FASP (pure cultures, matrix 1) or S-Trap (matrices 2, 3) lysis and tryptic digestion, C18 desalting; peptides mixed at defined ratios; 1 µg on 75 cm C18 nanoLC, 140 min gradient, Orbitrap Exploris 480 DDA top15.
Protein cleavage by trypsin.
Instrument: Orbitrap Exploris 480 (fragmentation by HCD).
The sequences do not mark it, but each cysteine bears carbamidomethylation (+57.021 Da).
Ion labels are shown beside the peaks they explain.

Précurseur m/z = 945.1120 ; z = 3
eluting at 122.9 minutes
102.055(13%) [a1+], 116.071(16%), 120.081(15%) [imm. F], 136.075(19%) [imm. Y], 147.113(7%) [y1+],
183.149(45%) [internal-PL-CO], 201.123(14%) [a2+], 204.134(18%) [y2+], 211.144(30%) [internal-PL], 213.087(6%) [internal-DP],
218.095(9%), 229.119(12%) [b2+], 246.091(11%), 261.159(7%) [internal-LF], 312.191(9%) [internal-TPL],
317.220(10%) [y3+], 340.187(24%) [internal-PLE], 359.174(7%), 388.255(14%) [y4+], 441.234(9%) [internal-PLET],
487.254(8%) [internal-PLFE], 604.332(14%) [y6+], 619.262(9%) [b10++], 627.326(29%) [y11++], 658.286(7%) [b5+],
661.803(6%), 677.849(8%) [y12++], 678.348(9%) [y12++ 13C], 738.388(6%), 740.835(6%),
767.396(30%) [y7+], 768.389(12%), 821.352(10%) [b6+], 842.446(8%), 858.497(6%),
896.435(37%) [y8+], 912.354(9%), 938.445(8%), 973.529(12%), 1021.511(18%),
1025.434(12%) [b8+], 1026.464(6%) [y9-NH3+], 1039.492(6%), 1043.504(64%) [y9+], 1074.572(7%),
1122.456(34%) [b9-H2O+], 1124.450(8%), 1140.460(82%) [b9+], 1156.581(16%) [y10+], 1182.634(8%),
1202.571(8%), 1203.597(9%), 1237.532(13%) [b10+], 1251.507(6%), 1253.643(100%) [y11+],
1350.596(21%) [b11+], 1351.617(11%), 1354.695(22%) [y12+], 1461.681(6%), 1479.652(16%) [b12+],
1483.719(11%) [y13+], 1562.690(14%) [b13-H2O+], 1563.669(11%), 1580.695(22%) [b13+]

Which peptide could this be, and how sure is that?
EVYEHYGFDPLETPLFEYTDALGK, probability 0.99

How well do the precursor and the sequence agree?
Expected m/z 945.1130; deviation -1.0 ppm.

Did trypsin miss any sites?
No missed cleavages.